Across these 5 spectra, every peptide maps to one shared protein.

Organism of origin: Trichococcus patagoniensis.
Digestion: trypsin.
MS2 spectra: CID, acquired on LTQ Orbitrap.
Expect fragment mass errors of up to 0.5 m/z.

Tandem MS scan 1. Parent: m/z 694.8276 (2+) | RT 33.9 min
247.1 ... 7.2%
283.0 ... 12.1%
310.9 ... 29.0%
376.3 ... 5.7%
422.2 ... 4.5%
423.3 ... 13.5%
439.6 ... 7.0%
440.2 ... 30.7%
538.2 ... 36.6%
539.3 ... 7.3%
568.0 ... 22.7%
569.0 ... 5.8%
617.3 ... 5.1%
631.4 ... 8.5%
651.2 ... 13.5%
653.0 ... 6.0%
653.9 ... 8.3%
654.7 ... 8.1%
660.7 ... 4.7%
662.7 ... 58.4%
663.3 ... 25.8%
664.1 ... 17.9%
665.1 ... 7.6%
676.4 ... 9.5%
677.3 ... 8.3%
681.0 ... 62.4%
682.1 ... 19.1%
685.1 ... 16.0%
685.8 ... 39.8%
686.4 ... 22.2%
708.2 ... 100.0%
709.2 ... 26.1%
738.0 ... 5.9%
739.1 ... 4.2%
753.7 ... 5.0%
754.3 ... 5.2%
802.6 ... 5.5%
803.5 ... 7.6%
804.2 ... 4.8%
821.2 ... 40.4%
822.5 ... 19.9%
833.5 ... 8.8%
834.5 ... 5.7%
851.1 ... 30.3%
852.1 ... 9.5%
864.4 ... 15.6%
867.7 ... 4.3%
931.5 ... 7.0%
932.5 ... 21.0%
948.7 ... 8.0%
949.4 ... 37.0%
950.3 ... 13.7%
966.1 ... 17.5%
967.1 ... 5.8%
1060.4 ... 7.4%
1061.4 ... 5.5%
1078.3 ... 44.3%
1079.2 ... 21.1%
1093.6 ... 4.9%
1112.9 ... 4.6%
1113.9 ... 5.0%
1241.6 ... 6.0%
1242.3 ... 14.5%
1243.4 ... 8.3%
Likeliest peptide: M[Oxidation]YEQLGLDFEK
Confidence in the match: 99%
Annotation: 283.0 [a2], 310.9 [b2], 440.2 [b3], 538.2 [y4], 539.3 [y4 isotope], 568.0 [b4], 569.0 [b4 isotope], 651.2 [y5], 681.0 [b5], 682.1 [b5 isotope], 685.8 [parent-H2O++], 708.2 [y6], 709.2 [y6 isotope], 738.0 [b6], 804.2 [y7-NH3], 821.2 [y7], 851.1 [b7], 852.1 [b7 isotope], 931.5 [y8-H2O], 949.4 [y8], 950.3 [y8 isotope], 966.1 [b8], 967.1 [b8 isotope], 1060.4 [y9-H2O], 1078.3 [y9], 1079.2 [y9 isotope], 1241.6 [y10], 1242.3 [b10], 1243.4 [b10 isotope]

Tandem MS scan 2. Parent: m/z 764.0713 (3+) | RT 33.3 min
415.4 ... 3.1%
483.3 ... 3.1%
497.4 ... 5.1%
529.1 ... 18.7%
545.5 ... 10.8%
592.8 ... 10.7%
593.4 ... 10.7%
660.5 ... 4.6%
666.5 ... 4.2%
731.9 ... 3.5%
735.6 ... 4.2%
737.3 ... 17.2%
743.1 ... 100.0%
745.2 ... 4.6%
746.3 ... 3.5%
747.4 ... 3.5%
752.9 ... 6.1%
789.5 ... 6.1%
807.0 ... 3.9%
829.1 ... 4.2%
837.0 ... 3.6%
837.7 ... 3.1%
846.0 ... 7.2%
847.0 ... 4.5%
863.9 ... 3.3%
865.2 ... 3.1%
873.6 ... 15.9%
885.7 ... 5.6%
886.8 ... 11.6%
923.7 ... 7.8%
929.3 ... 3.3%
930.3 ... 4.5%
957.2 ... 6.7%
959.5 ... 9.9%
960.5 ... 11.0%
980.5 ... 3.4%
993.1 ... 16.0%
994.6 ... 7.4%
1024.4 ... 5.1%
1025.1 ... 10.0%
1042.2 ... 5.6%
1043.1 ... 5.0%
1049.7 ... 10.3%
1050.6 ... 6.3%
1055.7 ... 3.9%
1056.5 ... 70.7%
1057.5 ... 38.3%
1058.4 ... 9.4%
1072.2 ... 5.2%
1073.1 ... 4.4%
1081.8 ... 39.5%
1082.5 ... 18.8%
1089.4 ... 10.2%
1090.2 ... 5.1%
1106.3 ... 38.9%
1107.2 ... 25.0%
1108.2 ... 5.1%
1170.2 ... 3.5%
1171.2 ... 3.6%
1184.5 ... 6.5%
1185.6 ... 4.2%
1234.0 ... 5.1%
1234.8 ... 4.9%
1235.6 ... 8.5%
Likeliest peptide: KNEM[Oxidation]VNNFIKPGLEDLAVSR
Confidence in the match: 99%
Annotation: 529.1 [y10++], 592.8 [y11++], 789.5 [y7], 837.0 [y15++], 873.6 [b15++], 886.8 [y16++], 959.5 [y9], 993.1 [b8], 1024.4 [y18++], 1056.5 [y10], 1057.5 [y10 isotope], 1081.8 [y19++], 1089.4 [b9-NH3], 1090.2 [b9-NH3 isotope], 1106.3 [b9], 1107.2 [b9 isotope], 1184.5 [y11], 1185.6 [y11 isotope]

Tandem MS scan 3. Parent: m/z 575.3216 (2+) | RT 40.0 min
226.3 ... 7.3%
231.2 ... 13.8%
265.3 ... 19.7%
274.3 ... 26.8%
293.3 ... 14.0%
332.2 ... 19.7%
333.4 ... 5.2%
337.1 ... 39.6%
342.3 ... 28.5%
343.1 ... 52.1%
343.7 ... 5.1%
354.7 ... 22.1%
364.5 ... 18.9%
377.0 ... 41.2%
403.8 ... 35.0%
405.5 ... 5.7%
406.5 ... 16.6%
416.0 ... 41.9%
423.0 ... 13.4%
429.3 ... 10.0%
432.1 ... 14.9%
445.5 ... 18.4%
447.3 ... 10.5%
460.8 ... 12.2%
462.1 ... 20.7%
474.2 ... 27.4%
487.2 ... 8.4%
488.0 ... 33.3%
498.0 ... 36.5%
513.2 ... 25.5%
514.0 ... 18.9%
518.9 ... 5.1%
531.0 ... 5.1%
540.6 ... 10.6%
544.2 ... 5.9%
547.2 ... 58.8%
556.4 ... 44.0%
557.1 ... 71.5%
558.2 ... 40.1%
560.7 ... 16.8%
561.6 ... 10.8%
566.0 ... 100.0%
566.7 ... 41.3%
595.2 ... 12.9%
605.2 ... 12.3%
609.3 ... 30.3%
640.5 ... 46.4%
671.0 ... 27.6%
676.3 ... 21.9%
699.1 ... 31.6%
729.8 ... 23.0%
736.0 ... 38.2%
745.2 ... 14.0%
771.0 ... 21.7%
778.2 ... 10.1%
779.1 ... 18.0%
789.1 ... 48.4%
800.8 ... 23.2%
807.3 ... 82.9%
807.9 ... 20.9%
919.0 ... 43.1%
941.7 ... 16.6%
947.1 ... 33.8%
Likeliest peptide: TTFTWGIPVK
Confidence in the match: 98%
Annotation: 343.1 [y3], 423.0 [a4], 474.2 [y8++], 513.2 [y5], 566.0 [parent-H2O++], 699.1 [y6], 807.3 [b7], 947.1 [y8]

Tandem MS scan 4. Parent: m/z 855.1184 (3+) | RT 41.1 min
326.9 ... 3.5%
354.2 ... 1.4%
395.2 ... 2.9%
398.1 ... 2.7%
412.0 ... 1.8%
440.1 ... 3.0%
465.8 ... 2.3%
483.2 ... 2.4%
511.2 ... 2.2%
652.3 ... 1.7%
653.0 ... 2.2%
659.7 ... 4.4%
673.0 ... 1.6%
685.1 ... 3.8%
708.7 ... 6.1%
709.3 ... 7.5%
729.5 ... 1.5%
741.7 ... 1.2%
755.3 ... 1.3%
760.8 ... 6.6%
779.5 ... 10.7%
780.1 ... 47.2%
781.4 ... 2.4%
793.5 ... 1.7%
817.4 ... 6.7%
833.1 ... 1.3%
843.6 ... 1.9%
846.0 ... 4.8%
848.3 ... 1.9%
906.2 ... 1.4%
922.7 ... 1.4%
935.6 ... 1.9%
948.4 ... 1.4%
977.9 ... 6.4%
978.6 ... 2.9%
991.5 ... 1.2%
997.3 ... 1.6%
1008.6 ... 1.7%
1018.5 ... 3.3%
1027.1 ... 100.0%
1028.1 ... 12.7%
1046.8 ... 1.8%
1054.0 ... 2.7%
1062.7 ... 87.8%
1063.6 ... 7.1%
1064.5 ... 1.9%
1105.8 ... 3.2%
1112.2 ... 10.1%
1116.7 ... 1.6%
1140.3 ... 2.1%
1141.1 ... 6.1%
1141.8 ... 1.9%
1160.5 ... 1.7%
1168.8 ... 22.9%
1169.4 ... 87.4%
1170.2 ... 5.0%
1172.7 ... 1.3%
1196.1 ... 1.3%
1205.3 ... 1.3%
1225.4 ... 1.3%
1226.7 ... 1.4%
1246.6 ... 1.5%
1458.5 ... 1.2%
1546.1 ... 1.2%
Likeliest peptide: IIGGVAPSGHEVELVKEESYFFR
Confidence in the match: 99%
Annotation: 653.0 [y16+++], 659.7 [y10++], 780.1 [y21+++], 1027.1 [y17++], 1062.7 [y18++], 1105.8 [y8], 1112.2 [y19++], 1169.4 [y21++]

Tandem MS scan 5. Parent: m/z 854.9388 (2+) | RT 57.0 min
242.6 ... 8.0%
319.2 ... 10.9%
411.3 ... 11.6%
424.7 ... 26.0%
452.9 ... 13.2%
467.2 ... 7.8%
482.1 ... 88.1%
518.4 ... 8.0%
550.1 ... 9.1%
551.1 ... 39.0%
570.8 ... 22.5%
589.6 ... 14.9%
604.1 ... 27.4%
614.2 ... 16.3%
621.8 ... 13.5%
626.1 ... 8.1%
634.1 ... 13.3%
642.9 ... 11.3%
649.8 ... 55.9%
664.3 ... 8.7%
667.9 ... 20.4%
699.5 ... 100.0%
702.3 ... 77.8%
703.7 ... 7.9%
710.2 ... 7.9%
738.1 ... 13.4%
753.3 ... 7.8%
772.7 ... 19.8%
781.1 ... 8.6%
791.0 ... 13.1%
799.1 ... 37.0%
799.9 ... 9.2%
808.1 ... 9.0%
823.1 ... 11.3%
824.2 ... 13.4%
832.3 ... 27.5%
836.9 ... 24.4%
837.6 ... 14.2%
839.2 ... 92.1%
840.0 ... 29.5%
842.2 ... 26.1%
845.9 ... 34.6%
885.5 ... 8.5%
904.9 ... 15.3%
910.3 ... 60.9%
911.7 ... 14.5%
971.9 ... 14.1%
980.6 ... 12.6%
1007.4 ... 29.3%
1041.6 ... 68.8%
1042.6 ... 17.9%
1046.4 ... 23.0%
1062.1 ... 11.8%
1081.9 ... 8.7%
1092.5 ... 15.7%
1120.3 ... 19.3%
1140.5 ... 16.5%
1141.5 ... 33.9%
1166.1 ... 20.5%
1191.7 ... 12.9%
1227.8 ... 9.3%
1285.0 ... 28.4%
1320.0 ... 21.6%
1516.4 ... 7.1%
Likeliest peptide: [Gln->pyro-Glu]-QAELGSVMAHLAETLR
Confidence in the match: 99%
Annotation: 482.1 [b5], 518.4 [y4], 551.1 [b6-H2O], 570.8 [y10++], 614.2 [y11++], 642.9 [y12++], 699.5 [y13++], 702.3 [y6], 781.1 [b8-H2O], 799.1 [b8], 839.2 [y7], 840.0 [y7 isotope], 845.9 [parent-H2O++], 910.3 [y8], 1007.4 [b10], 1041.6 [y9], 1042.6 [y9 isotope], 1120.3 [b11], 1140.5 [y10], 1516.4 [b15-H2O]

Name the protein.
Methionine--tRNA ligase (metG, A0A2T5IPC9).

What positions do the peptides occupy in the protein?
IIGGVAPSGHEVELVKEESYFFR (153-175), KNEMVNNFIKPGLEDLAVSR (200-219), TTFTWGIPVK (220-229), QAELGSVMAHLAETLR (452-467), MYEQLGLDFEK (484-494).

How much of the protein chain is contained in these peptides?
80 of 672 amino acid residues (12%).